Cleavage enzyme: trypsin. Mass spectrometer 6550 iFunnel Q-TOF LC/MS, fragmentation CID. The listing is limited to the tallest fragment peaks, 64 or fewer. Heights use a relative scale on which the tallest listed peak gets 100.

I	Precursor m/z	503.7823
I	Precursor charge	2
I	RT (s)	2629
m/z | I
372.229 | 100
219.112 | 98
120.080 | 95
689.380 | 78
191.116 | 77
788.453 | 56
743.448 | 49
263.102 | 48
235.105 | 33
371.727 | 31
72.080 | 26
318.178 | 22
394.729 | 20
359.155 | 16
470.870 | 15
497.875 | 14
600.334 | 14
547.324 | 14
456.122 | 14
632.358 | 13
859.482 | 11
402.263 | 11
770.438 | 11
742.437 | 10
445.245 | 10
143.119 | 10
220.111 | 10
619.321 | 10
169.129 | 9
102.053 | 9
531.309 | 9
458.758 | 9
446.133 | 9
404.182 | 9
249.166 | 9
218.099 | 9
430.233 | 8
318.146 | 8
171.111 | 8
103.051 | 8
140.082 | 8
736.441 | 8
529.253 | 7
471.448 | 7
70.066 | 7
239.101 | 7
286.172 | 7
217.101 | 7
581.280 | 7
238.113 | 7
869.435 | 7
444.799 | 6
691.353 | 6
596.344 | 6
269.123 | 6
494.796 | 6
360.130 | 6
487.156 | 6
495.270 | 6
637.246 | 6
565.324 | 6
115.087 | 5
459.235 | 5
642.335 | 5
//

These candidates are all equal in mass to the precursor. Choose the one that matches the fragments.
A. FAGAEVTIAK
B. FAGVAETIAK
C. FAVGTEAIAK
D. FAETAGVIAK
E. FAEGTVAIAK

Select C (FAVGTEAIAK). The b and y ions that match come to 4 for A, 5 for B, 8 for C, 4 for D and 4 for E.

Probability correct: 0.99
Peak labels: immonium V at 72.080, immonium E at 102.053, immonium F at 120.080, int. AV-CO at 143.119, int. AV at 171.111, a2 at 191.116, b2 at 219.112, b3 at 318.178, int. GTEA at 359.155, y8^2 at 394.729, y4 at 402.263, prec-NH3^2 at 495.270, y5 at 531.309, y6 at 632.358, y7 at 689.380, y8-H2O at 770.438, y8 at 788.453, y9 at 859.482